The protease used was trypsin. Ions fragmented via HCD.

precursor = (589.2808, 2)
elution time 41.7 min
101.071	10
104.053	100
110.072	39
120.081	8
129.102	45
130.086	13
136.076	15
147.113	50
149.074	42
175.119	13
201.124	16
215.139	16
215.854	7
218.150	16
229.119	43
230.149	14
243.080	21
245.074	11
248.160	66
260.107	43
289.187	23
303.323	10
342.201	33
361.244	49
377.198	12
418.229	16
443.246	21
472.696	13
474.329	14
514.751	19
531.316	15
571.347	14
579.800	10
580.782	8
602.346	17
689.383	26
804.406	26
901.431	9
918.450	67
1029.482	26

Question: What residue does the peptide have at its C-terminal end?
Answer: Lysine, symbol K.

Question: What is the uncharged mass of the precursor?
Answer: It is 1176.547 Da, since (m/z − 1.00728) × 2 gives that value.

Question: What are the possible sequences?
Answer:
#1 MQNDSALEAAK | 0.99

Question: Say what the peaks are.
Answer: 101.071: Q immonium, 104.053: M immonium, 129.102: y1-H2O, 130.086: y1-NH3, 147.113: y1, 201.124: y2-NH3, 218.150: y2, 243.080: b2-NH3, 260.107: b2, 289.187: y3, 418.229: y4, 514.751: y10-H2O++, 531.316: y5, 602.346: y6, 689.383: y7, 804.406: y8, 901.431: y9-NH3, 918.450: y9, 1029.482: y10-NH3

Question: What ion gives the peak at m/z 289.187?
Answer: It is y3 at m/z 289.187: the last 3 residues (AAK), charge 1+.

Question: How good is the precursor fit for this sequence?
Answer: The theoretical m/z is 589.2795, which gives an error of +2.2 ppm.